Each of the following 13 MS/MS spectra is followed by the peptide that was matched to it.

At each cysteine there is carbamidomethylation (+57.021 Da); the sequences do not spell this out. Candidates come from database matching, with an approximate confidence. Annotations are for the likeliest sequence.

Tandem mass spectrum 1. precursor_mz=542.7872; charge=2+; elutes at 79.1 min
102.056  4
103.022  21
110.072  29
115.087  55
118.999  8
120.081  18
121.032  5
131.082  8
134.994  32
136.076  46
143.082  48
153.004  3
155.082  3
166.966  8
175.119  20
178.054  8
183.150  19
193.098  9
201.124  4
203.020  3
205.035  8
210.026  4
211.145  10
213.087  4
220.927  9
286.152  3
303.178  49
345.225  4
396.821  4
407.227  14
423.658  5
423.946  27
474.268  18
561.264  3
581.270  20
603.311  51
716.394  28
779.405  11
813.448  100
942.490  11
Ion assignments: 175.119 is y1 | 345.225 is y3 | 474.268 is y4 | 603.311 is y5 | 716.394 is y6 | 813.448 is y7 | 407.227 is y7(2+) | 942.490 is y8 | 143.082 is b1 | 115.087 is a1 | 183.150 is int PL-CO | 211.145 is int PL | 102.056 is imm(E)
Putative peptide: [Carbamyl]-VEPLEEVAR
Chance of being right: 99%
Close rivals: none close
Modified residues: carbamylation on the N-terminus
Protein's organism: Homo sapiens

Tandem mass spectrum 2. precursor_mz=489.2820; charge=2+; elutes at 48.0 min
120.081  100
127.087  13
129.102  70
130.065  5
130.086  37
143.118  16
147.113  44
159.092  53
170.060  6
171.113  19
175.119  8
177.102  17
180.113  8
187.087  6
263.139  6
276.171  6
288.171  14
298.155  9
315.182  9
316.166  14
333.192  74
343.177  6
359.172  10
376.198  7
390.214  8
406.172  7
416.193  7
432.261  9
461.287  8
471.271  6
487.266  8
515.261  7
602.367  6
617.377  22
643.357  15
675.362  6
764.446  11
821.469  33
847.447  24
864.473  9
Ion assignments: 147.113 is y1 | 333.192 is y2 | 432.261 is y3 | 617.377 is y5 | 764.446 is y6 | 821.469 is y7 | 130.086 is y1-NH3 | 315.182 is y2-H2O | 316.166 is y2-NH3 | 343.177 is b3-H2O | 471.271 is b4-H2O | 129.102 is a1 | 276.171 is int FK | 390.214 is int GFKG | 120.081 is imm(F) | 159.092 is imm(W)
Putative peptide: [Carbamyl]-LGFKGVWK
Chance of being right: 99%
Close rivals: none close
Modified residues: carbamylation on the N-terminus
Protein's organism: Homo sapiens

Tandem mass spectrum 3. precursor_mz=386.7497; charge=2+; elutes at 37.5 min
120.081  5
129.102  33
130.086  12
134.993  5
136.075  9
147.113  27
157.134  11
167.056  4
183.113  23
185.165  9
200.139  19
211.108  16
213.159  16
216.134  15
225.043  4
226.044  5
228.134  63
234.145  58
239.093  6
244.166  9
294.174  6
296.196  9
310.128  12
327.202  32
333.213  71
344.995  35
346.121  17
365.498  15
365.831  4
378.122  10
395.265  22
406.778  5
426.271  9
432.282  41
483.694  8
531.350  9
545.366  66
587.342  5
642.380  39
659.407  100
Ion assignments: 147.113 is y1 | 234.145 is y2 | 333.213 is y3 | 432.282 is y4 | 545.366 is y5 | 659.407 is y6 | 228.134 is b2 | 129.102 is y1-H2O | 130.086 is y1-NH3 | 216.134 is y2-H2O | 642.380 is y6-NH3 | 211.108 is b2-NH3 | 200.139 is a2 | 185.165 is int LV-CO | 213.159 is int LV | 327.202 is int NLV | 426.271 is int NLVV
Putative peptide: INLVVSK
Chance of being right: 99%
Close rivals: none close
Modified residues: none
Protein's organism: Homo sapiens

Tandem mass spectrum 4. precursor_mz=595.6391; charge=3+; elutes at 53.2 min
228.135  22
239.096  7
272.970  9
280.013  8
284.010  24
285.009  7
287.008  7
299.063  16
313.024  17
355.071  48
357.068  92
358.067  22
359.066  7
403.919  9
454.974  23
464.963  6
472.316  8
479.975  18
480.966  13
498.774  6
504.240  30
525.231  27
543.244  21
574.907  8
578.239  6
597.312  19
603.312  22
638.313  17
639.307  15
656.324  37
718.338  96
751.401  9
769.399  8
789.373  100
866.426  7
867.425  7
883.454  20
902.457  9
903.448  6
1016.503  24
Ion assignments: 504.240 is y5 | 603.312 is y6 | 718.338 is y7 | 789.373 is y8 | 902.457 is y9 | 1016.503 is y10 | 543.244 is b5 | 656.324 is b6 | 769.399 is b7 | 883.454 is b8 | 525.231 is b5-H2O | 638.313 is b6-H2O | 639.307 is b6-NH3 | 751.401 is b7-H2O | 866.426 is b8-NH3 | 228.135 is int IN | 867.425 is b8-NH3+i
Putative peptide: EEVNAIINLADVNADGK
Chance of being right: 99%
Close rivals: none close
Modified residues: none
Protein's organism: Homo sapiens

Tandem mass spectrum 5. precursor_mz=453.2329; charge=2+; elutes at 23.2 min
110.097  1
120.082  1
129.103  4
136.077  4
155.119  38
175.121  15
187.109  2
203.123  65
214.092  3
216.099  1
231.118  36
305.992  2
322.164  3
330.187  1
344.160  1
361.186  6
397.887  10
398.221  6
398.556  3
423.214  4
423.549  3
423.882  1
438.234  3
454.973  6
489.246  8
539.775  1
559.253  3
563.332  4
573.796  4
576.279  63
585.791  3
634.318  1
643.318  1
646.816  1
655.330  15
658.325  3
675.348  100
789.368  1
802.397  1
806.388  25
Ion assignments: 175.121 is y1 | 361.186 is y3 | 489.246 is y4 | 576.279 is y5 | 675.348 is y6 | 806.388 is y7 | 231.118 is b2 | 330.187 is b3 | 344.160 is y3-NH3 | 559.253 is y5-NH3 | 658.325 is y6-NH3 | 789.368 is y7-NH3 | 203.123 is a2 | 187.109 is int VS | 216.099 is int SQ
Putative peptide: VMVSQAN[Deamidated]R
Chance of being right: 99%
Close rivals: none close
Modified residues: deamidation on N7

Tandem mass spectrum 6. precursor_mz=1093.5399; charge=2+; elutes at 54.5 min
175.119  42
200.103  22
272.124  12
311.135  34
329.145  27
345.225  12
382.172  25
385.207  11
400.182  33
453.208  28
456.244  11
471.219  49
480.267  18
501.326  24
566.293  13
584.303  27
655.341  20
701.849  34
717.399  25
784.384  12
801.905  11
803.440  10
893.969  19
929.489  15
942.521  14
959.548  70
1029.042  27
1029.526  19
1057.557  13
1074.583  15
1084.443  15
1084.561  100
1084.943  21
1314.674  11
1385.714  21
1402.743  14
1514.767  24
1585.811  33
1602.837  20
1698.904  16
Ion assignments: 175.119 is y1 | 345.225 is y3 | 501.326 is y4 | 717.399 is y6 | 701.849 is y12(2+) | 329.145 is b3 | 400.182 is b4 | 471.219 is b5 | 584.303 is b6 | 655.341 is b7 | 784.384 is b8 | 311.135 is b3-H2O | 382.172 is b4-H2O | 453.208 is b5-H2O | 566.293 is b6-H2O | 200.103 is int AQ | 272.124 is int AEA | 385.207 is int ALAE
Putative peptide: EAQAALAEAQEDLESERVAR
Chance of being right: 99%
Close rivals: none close
Modified residues: none
Protein's organism: Homo sapiens

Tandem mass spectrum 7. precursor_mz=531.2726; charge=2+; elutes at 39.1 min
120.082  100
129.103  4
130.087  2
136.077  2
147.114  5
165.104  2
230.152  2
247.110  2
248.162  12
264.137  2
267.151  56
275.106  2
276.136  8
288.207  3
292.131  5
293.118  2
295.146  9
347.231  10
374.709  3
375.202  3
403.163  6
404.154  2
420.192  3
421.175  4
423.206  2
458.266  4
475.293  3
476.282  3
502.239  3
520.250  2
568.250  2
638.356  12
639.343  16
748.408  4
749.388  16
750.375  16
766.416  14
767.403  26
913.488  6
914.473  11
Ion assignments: 147.114 is y1 | 248.162 is y2 | 347.231 is y3 | 639.343 is y5 | 767.403 is y6 | 914.473 is y7 | 295.146 is b2 | 423.206 is b3 | 129.103 is y1-H2O | 130.087 is y1-NH3 | 230.152 is y2-H2O | 458.266 is y4-H2O | 749.388 is y6-H2O | 750.375 is y6-NH3 | 375.202 is y6-H2O(2+) | 267.151 is a2 | 264.137 is int QY-CO | 276.136 is int FQ | 292.131 is int QY | 293.118 is int YQ[Deamidated] | 421.175 is int QYQ[Deamidated] | 120.082 is imm(F) | 136.077 is imm(Y)
Putative peptide: FFQYQ[Deamidated]VTK
Chance of being right: 95%
Close rivals: none close
Modified residues: deamidation on Q5
Protein's organism: Homo sapiens

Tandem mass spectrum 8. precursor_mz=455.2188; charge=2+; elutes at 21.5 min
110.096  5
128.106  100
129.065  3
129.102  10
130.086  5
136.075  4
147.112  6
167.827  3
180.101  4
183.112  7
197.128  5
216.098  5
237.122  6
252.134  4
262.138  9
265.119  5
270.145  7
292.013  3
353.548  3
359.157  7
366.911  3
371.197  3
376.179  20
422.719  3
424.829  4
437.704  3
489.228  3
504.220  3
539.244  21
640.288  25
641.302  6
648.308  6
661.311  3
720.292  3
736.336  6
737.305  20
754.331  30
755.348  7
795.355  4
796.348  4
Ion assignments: 147.112 is y1 | 262.138 is y2 | 376.179 is y3 | 539.244 is y4 | 640.288 is y5 | 754.331 is y6 | 270.145 is b2 | 371.197 is b3 | 648.308 is b5 | 129.102 is y1-H2O | 130.086 is y1-NH3 | 359.157 is y3-NH3 | 737.305 is y6-NH3 | 252.134 is b2-H2O | 128.106 is a1 | 216.098 is int NT | 237.122 is int TY-CO | 265.119 is int TY | 136.075 is imm(Y)
Putative peptide: [Acetyl]-LNTYNDK
Chance of being right: 99%
Close rivals: none close
Modified residues: acetylation on the N-terminus
Protein's organism: Homo sapiens

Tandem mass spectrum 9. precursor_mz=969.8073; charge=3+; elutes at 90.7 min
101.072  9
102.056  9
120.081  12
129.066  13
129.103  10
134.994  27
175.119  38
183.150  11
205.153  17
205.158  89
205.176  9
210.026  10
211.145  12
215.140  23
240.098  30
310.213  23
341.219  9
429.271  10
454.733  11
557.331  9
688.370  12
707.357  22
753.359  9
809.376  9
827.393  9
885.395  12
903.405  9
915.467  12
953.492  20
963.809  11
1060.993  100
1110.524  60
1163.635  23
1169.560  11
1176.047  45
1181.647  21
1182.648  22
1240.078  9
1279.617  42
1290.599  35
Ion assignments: 175.119 is y1 | 454.733 is y7(2+) | 1060.993 is y18(2+) | 1110.524 is y19(2+) | 1176.047 is y20(2+) | 1240.078 is y21(2+) | 1290.599 is y22(2+) | 215.140 is b2 | 429.271 is b4 | 557.331 is b5 | 688.370 is b6 | 310.213 is b3-H2O | 963.809 is precursor-H2O(3+) | 101.072 is imm(Q) | 102.056 is imm(E)
Putative peptide: LTLTQMVGKPEELEEEGDVEEGYRR
Chance of being right: 90%
Close rivals: none close
Modified residues: none
Protein's organism: Homo sapiens

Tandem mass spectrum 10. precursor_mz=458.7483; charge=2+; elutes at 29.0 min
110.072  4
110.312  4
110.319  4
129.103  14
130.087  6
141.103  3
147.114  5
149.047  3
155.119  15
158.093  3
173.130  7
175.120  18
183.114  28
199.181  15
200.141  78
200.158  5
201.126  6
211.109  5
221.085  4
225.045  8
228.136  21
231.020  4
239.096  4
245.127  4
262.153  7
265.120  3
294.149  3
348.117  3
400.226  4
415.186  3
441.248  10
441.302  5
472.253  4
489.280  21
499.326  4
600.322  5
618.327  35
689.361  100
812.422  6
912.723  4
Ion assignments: 175.120 is y1 | 262.153 is y2 | 489.280 is y4 | 618.327 is y5 | 689.361 is y6 | 228.136 is b2 | 158.093 is y1-NH3 | 245.127 is y2-NH3 | 472.253 is y4-NH3 | 600.322 is y5-H2O | 211.109 is b2-NH3 | 200.141 is a2 | 173.130 is int IS-CO | 183.114 is int IS-H2O | 201.126 is int IS
Putative peptide: NLAENISR
Chance of being right: 90%
Close rivals: none close
Modified residues: none

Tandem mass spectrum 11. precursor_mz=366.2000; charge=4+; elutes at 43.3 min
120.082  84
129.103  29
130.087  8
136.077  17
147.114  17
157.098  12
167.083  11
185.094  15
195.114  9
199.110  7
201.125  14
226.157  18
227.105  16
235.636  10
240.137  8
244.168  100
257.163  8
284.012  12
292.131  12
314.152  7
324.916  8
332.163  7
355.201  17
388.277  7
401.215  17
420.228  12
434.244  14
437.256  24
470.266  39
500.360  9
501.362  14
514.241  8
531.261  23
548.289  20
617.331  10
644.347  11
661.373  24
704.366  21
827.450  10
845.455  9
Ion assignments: 147.114 is y1 | 244.168 is y2 | 470.266 is y4 | 235.636 is y4(2+) | 617.331 is y5 | 704.366 is y6 | 401.215 is y7(2+) | 257.163 is b2 | 420.228 is b3 | 548.289 is b4 | 661.373 is b5 | 845.455 is b7 | 129.103 is y1-H2O | 130.087 is y1-NH3 | 226.157 is y2-H2O | 355.201 is y3-H2O | 240.137 is b2-NH3 | 531.261 is b4-NH3 | 644.347 is b5-NH3 | 827.450 is b7-H2O | 157.098 is int PS-CO | 167.083 is int PS-H2O | 185.094 is int PS | 199.110 is int PE-CO | 227.105 is int PE | 292.131 is int QY | 314.152 is int PSF-H2O | 332.163 is int PSF | 120.082 is imm(F) | 136.077 is imm(Y)
Putative peptide: KQYQLPSFPEPK
Chance of being right: 90%
Close rivals: none close
Modified residues: none
Protein's organism: Homo sapiens

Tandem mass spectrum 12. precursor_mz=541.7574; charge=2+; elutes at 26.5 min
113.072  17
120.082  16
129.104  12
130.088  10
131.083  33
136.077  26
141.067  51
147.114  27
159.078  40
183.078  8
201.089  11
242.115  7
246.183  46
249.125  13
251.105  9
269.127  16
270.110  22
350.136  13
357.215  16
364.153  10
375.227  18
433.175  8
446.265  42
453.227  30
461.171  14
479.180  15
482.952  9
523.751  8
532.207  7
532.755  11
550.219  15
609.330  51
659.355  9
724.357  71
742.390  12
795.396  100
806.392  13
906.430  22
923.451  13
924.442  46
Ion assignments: 147.114 is y1 | 246.183 is y2 | 375.227 is y3 | 446.265 is y4 | 609.330 is y5 | 724.357 is y6 | 795.396 is y7 | 924.442 is y8 | 159.078 is b2 | 129.104 is y1-H2O | 130.088 is y1-NH3 | 357.215 is y3-H2O | 906.430 is y8-H2O | 141.067 is b2-H2O | 270.110 is b3-H2O | 131.083 is a2 | 532.755 is precursor-H2O(2+) | 201.089 is int Q[Deamidated]A | 350.136 is int ADY | 364.153 is int YAE | 479.180 is int Q[Deamidated]ADY | 136.077 is imm(Y)
Putative peptide: GTQ[Deamidated]ADYAEVK
Chance of being right: 98%
Close rivals: none close
Modified residues: deamidation on Q3
Protein's organism: Homo sapiens

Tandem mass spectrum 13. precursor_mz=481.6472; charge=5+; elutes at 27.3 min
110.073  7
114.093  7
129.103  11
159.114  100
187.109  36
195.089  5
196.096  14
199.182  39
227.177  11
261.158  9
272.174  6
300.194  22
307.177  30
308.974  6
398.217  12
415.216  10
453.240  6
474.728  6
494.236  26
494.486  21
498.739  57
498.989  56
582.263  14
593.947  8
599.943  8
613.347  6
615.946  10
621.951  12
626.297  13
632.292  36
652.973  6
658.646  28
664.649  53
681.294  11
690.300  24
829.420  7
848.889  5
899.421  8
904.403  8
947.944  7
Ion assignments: 261.158 is y2 | 398.217 is y3 | 613.347 is y5 | 307.177 is y5(2+) | 829.420 is y7 | 415.216 is y7(2+) | 848.889 is y14(2+) | 899.421 is y15(2+) | 599.943 is y15(3+) | 947.944 is y16(2+) | 632.292 is y16(3+) | 664.649 is y17(3+) | 187.109 is b2 | 300.194 is b3 | 129.103 is y1-H2O | 159.114 is a2 | 199.182 is int LI-CO | 227.177 is int LI | 110.073 is imm(H)
Putative peptide: SVLIPPTETNRDHDTDSKHNK
Chance of being right: 99%
Close rivals: none close
Modified residues: none
Protein's organism: Homo sapiens

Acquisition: The sample originates from Homo sapiens. The protease here was trypsin. Fragmentation by HCD.